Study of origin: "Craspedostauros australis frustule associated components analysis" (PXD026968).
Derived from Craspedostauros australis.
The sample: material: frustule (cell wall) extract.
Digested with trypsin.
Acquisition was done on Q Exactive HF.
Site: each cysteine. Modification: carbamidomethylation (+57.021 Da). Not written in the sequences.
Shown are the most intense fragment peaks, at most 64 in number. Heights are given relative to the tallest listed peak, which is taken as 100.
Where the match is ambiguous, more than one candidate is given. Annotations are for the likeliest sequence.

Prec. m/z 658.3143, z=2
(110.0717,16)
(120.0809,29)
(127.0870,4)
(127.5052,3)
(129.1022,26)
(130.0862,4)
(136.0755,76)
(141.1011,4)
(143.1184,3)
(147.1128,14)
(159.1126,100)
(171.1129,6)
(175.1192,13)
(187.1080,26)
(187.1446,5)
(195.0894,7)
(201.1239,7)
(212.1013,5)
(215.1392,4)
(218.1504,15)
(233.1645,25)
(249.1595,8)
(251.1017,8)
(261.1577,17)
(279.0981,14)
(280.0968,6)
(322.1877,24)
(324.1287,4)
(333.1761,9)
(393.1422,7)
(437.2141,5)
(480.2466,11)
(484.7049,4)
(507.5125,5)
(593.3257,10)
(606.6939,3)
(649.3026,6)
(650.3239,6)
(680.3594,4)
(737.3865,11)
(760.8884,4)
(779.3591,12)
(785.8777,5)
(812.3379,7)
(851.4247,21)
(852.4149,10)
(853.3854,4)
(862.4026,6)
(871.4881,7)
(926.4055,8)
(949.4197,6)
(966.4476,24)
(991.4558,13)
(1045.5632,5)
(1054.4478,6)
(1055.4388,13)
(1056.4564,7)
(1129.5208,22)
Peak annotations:
a(2) 159.1126
imm Y 136.0755
imm F 120.0809
y(1)-H2O 129.1022
b(2) 187.1080
internal-LF-CO 233.1645
y(9) 966.4476
y(10) 1129.5208
y(8) 851.4247
internal-LF 261.1577
y(2) 218.1504
internal-YD 279.0981
y(1) 147.1128
y(4) 480.2466
y(7) 737.3865
y(5) 593.3257
y(3) 333.1761
internal-YD-CO 251.1017
y(2)-NH3 201.1239
internal-YDN 393.1422
prec-H2O^2 649.3026
y(9)-NH3 949.4197
y(6) 680.3594
y(1)-NH3 130.0862
Leading candidate: SVYDNGSLFDAK (99%)
Molecular formula: C58H86N14O21; Monoisotopic mass: 1314.6092 Da; Mass error: +3.7 ppm; Explained intensity: 67%; Cleavages seen: 10 of 11; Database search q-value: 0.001